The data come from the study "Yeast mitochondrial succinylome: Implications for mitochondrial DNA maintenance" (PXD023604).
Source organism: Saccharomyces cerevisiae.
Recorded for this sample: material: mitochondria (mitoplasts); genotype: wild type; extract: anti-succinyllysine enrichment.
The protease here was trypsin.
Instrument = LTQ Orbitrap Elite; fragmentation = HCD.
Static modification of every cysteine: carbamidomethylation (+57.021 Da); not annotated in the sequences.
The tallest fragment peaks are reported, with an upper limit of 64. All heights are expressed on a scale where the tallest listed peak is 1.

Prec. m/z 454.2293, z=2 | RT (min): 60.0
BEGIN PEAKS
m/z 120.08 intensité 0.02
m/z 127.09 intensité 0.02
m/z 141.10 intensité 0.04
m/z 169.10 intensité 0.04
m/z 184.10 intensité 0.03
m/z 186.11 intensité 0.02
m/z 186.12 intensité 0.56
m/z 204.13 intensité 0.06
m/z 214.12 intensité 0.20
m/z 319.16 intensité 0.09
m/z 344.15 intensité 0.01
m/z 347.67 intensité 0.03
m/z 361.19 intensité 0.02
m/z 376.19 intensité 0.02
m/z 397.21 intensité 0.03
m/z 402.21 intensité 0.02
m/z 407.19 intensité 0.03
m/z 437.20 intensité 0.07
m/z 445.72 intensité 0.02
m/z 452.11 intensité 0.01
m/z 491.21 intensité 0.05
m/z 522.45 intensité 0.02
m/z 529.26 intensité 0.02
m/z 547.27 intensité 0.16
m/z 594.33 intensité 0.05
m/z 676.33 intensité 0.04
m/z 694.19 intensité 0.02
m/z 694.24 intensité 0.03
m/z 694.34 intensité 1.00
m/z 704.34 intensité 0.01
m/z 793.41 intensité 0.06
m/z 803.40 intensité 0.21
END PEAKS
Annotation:
| m/z | ion |
|---|---|
| 204.13 | y2 +GK |
| 319.16 | y3 +D |
| 547.27 | y4 +K(succ) |
| 694.34 | y5 +F |
| 347.67 | y5++ |
| 793.41 | y6 +V |
| 397.21 | y6++ |
| 214.12 | b2 +NV |
| 361.19 | b3 +F |
| 529.26 | y4-H2O |
| 676.33 | y5-H2O |
| 344.15 | b5-NH3++ |
| 186.12 | a2 |
| 376.19 | int(FK(succ)) |
| 491.21 | int(FK(succ)D) |
| 120.08 | imm(F) |
Best hit: NVFK(succ)DGK
Estimated probability: 0.99
Alternatives: none in contention
Mods: succinylation on K4; Mass error: -0.7 ppm; Backbone bonds with an ion: 5 of 6; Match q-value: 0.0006; Order not fixed by the main ion series: G6-K7